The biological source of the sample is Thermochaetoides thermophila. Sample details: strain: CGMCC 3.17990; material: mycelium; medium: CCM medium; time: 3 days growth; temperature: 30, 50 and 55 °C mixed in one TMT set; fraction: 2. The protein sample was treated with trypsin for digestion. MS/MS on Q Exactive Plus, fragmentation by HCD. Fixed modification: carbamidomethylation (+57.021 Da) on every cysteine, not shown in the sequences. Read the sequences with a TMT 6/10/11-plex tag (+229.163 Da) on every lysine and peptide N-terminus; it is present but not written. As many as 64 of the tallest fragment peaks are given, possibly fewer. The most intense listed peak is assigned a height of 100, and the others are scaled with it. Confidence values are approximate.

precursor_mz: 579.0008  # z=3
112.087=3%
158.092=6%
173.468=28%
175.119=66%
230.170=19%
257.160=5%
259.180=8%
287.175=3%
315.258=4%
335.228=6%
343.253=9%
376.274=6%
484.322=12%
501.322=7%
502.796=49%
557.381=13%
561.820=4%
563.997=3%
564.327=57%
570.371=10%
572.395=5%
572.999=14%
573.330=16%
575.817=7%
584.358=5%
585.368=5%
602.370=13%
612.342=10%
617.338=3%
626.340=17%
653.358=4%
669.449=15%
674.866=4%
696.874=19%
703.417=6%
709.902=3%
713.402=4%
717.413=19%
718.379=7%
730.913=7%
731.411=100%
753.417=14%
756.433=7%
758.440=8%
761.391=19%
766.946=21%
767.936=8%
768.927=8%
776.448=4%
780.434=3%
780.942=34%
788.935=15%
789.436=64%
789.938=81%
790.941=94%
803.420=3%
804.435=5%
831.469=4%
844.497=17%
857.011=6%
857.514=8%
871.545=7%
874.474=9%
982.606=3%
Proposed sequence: not identified
Measured neutral mass: 1733.981 Da